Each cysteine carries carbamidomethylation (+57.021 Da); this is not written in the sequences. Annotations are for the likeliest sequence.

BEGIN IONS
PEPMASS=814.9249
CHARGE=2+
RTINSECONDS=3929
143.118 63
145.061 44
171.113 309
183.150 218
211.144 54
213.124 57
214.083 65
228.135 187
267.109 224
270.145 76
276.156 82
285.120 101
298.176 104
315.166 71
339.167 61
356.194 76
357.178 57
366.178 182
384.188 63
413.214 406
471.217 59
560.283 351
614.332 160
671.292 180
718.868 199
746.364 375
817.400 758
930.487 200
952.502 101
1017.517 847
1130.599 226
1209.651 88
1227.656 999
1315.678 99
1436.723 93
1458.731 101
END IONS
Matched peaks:
1227.656,y(10)
1017.517,y(8)
817.400,y(6)
413.214,y(3)
746.364,y(5)
560.283,y(4)
171.113,b(2)
1130.599,y(9)
267.109,internal-HE
183.150,internal-PI-CO
930.487,y(7)
228.135,b(3)
614.332,y(10)++
298.176,internal-SPI
1458.731,y(13)
1209.651,y(10)-H2O
276.156,y(2)
315.166,b(4)
384.188,b(5)-H2O
143.118,a(2)
471.217,internal-WFH
211.144,internal-PI
145.061,internal-GS
Sequence: VAGSSPISIAWFHEK, 99%
Formula: C76H113N19O21
Calculated mass: 1627.8358 Da
Precursor error: -0.4 ppm
Bonds covered: 12 of 14
Protein: Titin (Ttn, A2ASS6)
Position in protein: 6711-6725
Protein's organism: Mus musculus
Measured neutral mass: 1627.835 Da
Residues the ladder does not order: V1-A2, E14-K15

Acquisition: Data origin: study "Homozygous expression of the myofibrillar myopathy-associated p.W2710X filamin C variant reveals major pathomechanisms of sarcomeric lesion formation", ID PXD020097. Biological source: Mus musculus. The sample: material: soleus muscle fiber sarcoplasm, laser-microdissected; extract: tryptic digest. Proteins were digested with trypsin. Instrument of acquisition: Q Exactive.